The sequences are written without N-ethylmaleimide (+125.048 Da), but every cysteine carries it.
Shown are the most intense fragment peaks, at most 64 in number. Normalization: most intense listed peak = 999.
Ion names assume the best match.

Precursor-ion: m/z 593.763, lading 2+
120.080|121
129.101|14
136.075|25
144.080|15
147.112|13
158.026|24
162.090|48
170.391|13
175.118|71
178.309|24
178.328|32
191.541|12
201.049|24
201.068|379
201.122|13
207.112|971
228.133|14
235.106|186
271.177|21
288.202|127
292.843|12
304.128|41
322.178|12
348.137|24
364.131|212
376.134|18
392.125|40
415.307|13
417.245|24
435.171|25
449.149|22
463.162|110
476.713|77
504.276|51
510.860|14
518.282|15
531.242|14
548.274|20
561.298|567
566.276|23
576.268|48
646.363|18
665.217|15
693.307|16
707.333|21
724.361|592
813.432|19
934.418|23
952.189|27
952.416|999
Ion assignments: 175.118 [y1 +R], 288.202 [y2 +I], 417.245 [y3 +E], 504.276 [y4 +S], 561.298 [y5 +G], 724.361 [y6 +Y], 952.416 [y7 +C], 476.713 [y7++], 235.106 [b2 +SF], 463.162 [b3 +C], 271.177 [y2-NH3], 707.333 [y6-NH3], 207.112 [a2], 435.171 [a3], 348.137 [int(FC-CO)], 364.131 [int(CY-CO)], 376.134 [int(FC)], 392.125 [int(CY)], 449.149 [int(CYG)], 120.080 [immonium F], 136.075 [immonium Y]
Suggested sequence: SFCYGSEIR
Estimated confidence: very high
Alternative assignments: -
Elemental formula: C52H75N13O17S
Theoretical neutral mass: 1185.5125 Da
Backbone bonds with an ion: 7 of 8
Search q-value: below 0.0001
Precursor neutral mass: 1185.511 Da
Order not fixed by the main ion series: S1-F2

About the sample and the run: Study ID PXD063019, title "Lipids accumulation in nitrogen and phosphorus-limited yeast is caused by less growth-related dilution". Organisms in this study: Yarrowia lipolytica and Rhodotorula toruloides. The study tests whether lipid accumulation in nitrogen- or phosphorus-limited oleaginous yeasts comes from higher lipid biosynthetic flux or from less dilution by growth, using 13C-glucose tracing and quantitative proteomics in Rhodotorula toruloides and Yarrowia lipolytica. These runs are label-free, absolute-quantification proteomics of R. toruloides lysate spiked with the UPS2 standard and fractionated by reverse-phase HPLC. Experimental condition: strain: IFO0880; material: cells; method: label-free data-dependent acquisition, Orbitrap Fusion Lumos. Protease used: trypsin. Fragmentation = HCD.